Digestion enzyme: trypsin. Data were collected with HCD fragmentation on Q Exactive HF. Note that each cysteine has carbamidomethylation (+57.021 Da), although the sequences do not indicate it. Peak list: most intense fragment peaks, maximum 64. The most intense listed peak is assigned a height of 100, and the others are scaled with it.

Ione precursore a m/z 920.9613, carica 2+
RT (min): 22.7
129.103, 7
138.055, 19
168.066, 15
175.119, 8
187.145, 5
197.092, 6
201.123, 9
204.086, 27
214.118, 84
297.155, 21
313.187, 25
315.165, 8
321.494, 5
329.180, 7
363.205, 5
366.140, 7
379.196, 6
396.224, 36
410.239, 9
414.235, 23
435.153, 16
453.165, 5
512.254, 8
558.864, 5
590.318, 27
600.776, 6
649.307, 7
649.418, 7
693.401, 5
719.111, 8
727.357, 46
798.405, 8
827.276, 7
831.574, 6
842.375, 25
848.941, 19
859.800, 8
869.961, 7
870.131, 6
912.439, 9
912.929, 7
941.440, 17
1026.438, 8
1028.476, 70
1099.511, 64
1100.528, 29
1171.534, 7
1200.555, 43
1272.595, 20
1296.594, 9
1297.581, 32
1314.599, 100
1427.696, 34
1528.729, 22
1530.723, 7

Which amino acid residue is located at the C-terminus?
Arginine, written R.

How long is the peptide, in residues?
The peptide has 17 residues.

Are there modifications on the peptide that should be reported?
None to report.

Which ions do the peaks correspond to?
{"y12": 1314.599, "b2": 214.118, "y9": 1028.476, "y10": 1099.511, "y6": 727.357, "y11": 1200.555, "b4-18": 396.224, "y13": 1427.696, "y12-17": 1297.581, "y7": 842.375, "b3": 313.187, "b4": 414.235, "y14": 1528.729, "int(NVT-18)": 297.155, "y8": 941.440, "precursor-17^2": 912.439, "y12-18": 1296.594, "int(VT)": 201.123, "y1": 175.119, "y4": 512.254, "int(NVT)": 315.165, "int(TIN)": 329.180, "b2-17": 197.092, "y11^2": 600.776}

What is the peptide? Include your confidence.
VNVTINTASVDTNHAER, 99%

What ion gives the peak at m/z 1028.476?
Peak at m/z 1028.476, assigned y9: the last 9 residues (SVDTNHAER), charge 1+.